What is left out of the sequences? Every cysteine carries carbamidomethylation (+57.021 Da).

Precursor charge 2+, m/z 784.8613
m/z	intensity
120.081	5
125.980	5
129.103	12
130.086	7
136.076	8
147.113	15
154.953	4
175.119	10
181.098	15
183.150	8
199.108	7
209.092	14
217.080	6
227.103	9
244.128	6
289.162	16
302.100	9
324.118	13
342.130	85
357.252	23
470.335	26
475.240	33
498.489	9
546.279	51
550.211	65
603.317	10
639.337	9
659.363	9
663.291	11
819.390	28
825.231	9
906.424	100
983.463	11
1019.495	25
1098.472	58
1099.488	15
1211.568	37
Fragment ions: {"y_1": 175.119, "a_2": 181.098, "int PE-CO": 199.108, "b_2": 209.092, "int PE": 227.103, "y_2": 289.162, "int PED-H2O": 324.118, "int PED": 342.130, "y_3": 475.240, "y_4": 546.279, "b_5": 550.211, "y_5": 659.363, "b_6": 663.291, "y_6": 819.390, "y_7": 906.424, "y_8": 1019.495}
Interpretation: (pyro)-QPPEDISCIAWNR
Posterior probability: 0.99
Other possibilities: none
Calculated mass: 1567.7089 Da; Taxon: Homo sapiens; Observed mass: 1567.708 Da; Order taken from the database: Q1-P2, P3-D5

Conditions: Organism: Homo sapiens. Sample conditions: run type: fraction series; strain: MHCC97H; material: cells; health: hepatocellular carcinoma; method: Q Exactive, data-dependent LC-MS/MS; fraction: fraction 4. Fragmentation used: HCD.